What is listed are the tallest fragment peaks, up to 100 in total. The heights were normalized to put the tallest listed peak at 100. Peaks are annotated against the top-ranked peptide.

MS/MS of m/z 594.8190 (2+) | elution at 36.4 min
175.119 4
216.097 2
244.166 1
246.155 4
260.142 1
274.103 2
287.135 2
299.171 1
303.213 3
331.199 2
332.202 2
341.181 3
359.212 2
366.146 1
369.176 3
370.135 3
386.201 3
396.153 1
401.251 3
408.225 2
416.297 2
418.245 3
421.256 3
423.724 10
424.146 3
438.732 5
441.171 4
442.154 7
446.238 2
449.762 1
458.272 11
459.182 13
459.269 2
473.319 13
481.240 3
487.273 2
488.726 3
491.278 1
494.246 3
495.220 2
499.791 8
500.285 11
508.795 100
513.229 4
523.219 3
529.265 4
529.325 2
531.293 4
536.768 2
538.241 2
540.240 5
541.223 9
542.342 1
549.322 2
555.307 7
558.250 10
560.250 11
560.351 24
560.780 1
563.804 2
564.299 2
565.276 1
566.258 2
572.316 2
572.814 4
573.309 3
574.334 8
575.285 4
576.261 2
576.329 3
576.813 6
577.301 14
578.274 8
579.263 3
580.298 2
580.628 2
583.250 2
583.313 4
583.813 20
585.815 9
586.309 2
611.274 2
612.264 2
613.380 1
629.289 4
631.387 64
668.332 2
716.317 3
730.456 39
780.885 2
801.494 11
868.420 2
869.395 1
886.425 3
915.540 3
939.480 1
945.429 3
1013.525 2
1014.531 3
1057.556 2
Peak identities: 175.119 [y1 +R]; 303.213 [y2 +K]; 416.297 [y3 +L]; 473.319 [y4 +G]; 560.351 [y5 +S]; 631.387 [y6 +A]; 730.456 [y7 +V]; 801.494 [y8 +A]; 401.251 [y8^2]; 915.540 [y9 +N]; 458.272 [y9^2]; 508.795 [y10^2 +T]; 274.103 [b3 +GDT]; 459.182 [b5 +NA]; 558.250 [b6 +V]; 629.289 [b7 +A]; 716.317 [b8 +S]; 886.425 [b10 +GL]; 542.342 [y5-H2O]; 613.380 [y6-H2O]; 449.762 [y9-NH3^2]; 499.791 [y10-H2O^2]; 500.285 [y10-NH3^2]; 370.135 [b4-H2O]; 441.171 [b5-H2O]; 442.154 [b5-NH3]; 540.240 [b6-H2O]; 541.223 [b6-NH3]; 611.274 [b7-H2O]; 612.264 [b7-NH3]; 868.420 [b10-H2O]; 869.395 [b10-NH3]; 585.815 [prec-H2O^2]; 586.309 [prec-NH3^2]; 216.097 [int. TN]; 287.135 [int. TNA]; 386.201 [int. TNAV]
Top hit: GDTNAVASGLKR (almost certain)
Elemental formula: C48H85N17O18; Precursor mass error: -2.0 ppm; Share of listed intensity explained: 64%; Backbone bonds with an ion: 10 of 11; Stretches of unproven order: G1-D2

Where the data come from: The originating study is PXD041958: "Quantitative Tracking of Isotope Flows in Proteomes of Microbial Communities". Experimental condition: organism: acid mine drainage microbial community; material: biofilm; time: time point 0; setting: laboratory bioreactor, 40 °C, aerobic. Protease: trypsin. Acquisition: CID on LTQ Orbitrap Velos.